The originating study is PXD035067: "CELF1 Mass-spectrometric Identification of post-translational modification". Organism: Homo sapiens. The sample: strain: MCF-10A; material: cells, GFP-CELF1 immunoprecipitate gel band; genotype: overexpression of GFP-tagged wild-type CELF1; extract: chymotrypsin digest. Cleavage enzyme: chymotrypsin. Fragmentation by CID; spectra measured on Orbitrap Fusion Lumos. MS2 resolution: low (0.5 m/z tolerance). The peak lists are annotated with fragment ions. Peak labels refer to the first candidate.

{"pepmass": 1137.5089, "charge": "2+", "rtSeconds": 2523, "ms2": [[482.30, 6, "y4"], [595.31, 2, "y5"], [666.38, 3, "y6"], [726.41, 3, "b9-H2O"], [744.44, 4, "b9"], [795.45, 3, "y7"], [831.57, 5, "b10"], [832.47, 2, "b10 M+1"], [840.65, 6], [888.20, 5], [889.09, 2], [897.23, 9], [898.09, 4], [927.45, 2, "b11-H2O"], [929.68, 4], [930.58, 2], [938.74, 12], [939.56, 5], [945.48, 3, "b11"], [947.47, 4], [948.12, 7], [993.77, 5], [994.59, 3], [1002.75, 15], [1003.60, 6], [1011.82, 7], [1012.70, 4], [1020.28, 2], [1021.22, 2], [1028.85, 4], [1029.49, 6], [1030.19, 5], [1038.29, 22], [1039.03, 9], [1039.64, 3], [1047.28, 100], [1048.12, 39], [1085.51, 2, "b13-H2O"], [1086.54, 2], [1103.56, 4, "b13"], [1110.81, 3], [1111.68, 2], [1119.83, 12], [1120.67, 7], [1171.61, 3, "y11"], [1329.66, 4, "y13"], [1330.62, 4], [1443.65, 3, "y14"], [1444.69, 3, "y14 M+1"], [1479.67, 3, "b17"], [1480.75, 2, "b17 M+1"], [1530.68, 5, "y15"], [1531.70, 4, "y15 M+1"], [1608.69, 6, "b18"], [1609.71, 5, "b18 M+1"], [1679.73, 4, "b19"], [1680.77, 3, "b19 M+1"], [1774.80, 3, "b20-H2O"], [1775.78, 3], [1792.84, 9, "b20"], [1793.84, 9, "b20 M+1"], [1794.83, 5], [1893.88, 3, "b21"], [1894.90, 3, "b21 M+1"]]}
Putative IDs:
1) N[Deamidated]GGLGSSGLSNGTGSTMEALTQAY: 65%
2) another sequence or form: 35%
Precursor neutral mass: 2273.003 Da